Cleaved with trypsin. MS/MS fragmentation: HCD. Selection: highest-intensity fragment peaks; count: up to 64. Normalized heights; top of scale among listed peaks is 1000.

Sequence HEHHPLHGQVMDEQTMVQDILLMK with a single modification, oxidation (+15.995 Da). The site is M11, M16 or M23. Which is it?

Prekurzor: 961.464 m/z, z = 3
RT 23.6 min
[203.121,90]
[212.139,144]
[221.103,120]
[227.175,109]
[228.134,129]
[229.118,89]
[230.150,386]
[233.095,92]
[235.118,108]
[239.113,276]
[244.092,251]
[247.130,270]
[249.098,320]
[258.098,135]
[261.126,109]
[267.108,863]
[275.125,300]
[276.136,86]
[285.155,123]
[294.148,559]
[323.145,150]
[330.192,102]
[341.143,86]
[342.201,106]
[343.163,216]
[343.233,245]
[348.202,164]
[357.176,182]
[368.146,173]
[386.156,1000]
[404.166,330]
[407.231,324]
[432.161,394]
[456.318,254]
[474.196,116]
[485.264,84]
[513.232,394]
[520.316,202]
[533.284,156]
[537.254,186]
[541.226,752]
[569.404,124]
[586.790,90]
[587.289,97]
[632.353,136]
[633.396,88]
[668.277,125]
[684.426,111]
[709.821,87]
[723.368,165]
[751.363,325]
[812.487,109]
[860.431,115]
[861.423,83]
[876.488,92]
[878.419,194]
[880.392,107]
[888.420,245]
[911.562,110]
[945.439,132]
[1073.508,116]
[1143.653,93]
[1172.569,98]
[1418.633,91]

M23 accounts for y2 at 294.148, y3 at 407.231 and y4 at 520.316, which M16 cannot do. Judged by y2 at 294.148, y3 at 407.231 and y4 at 520.316, the fit is to M23 and not to M11. M23 is the modified position, so the peptide reads HEHHPLHGQVMDEQTMVQDILLM[Oxidation]K.

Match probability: 0.99
Fragment assignments: y2 (294.148) | y3 (407.231) | y4 (520.316) | y5 (633.396) | y7 (876.488) | b2 (267.108) | b3 (404.166) | b4 (541.226) | b6 (751.363) | b7 (888.420) | b8 (945.439) | b9 (1073.508) | b9²⁺ (537.254) | b10 (1172.569) | b10²⁺ (586.790) | b12 (1418.633) | b12²⁺ (709.821) | y2-CH4SO (230.150) | y2-H2O (276.136) | y3-CH4SO (343.233) | y4-CH4SO (456.318) | y5-CH4SO (569.404) | y6-CH4SO (684.426) | y7-CH4SO (812.487) | b2-H2O (249.098) | b3-H2O (386.156) | a2 (239.113) | a4 (513.232) | a6 (723.368) | a7 (860.431) | internal IL (227.175) | internal QV (228.134) | internal DI (229.118) | internal TM (233.095) | internal HP (235.118) | internal QD (244.092) | internal HH-CO (247.130) | internal LM[Oxidation] (261.126) | internal HH (275.125) | internal GQV (285.155) | internal HGQ (323.145) | internal DIL (342.201) | internal VQD (343.163) | internal HPL (348.202) | internal QDI (357.176) | internal HHPL (485.264) | internal PLHGQ (533.284) | internal PLHGQV (632.353) | b10²⁺ isotope (587.289)